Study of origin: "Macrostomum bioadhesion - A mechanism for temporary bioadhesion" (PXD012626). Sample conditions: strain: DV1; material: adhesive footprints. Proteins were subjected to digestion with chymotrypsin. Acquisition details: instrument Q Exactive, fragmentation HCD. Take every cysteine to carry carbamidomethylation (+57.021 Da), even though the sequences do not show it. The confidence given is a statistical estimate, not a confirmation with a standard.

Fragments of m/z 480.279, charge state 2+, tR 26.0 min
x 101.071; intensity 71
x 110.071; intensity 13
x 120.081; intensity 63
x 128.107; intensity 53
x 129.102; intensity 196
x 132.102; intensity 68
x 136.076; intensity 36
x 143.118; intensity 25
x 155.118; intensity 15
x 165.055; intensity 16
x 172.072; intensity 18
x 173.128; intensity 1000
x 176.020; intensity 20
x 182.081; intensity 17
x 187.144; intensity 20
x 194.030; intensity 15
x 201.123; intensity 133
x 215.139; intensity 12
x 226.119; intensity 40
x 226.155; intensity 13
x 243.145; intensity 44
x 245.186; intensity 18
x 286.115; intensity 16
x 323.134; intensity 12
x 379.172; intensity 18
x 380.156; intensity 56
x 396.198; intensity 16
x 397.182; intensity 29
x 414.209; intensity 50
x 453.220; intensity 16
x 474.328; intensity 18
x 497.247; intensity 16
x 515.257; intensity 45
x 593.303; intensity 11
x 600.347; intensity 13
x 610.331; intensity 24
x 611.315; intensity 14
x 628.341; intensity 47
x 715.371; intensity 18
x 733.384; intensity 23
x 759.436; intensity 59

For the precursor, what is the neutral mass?
958.543 Da; that is (m/z − 1.00728) times 2.

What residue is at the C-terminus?
It is leucine or isoleucine (L/I).

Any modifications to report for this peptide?
No.

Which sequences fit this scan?
- TVGNNKTLL [high, 95%]

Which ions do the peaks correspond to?
ion	m/z
y1	132.102
y2	245.186
y4	474.328
y7	759.436
b2	201.123
b7	715.371
a2	173.128
GN internal	172.072
TL-28 internal	187.144
TL internal	215.139
NK internal	243.145
GNN internal	286.115
GNNK internal	414.209

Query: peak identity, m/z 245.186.
m/z 245.186 is assigned as y2, that is, the last 2 residues (LL), charge 1+.

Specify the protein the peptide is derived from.
Keratin, type I cytoskeletal 9 (KRT9, P35527, Homo sapiens), residues 219 to 227.

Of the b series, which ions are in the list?
b2 and b7.

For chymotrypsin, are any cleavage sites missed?
It contains 1, located after L8.